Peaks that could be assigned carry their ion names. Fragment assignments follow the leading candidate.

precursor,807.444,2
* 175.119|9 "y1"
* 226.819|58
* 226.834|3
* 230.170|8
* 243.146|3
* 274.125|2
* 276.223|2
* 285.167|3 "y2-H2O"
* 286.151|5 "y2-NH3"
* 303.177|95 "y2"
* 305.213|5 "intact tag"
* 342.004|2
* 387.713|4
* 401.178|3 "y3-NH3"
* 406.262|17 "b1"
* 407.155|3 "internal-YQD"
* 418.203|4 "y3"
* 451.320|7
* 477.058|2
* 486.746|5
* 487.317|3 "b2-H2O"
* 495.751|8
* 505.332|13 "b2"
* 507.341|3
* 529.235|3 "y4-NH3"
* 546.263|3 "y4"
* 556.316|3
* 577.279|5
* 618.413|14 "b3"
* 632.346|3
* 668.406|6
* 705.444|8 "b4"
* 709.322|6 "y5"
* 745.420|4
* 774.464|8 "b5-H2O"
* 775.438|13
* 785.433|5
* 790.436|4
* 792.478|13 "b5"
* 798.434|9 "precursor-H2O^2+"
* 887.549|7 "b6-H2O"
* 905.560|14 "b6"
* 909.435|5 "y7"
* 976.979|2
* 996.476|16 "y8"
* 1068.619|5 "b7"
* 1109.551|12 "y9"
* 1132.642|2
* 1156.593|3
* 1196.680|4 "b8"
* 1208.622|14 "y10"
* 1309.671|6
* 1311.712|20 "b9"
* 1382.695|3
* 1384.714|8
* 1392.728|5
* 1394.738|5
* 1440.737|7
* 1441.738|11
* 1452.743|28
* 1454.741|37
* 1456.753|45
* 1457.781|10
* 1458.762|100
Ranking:
1. [TMTpro]-TVLSSIYQDQR, 0.99
Elemental formula: C64[13C]7H117N17[15N]2O23; Share of listed intensity explained: 43%; Backbone bonds with an ion: 10 of 10; Measured neutral mass: 1612.873 Da; Stretches of unproven order: none

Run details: Peptides were generated by digestion with trypsin. Measurements were performed with Orbitrap Fusion Lumos as the instrument.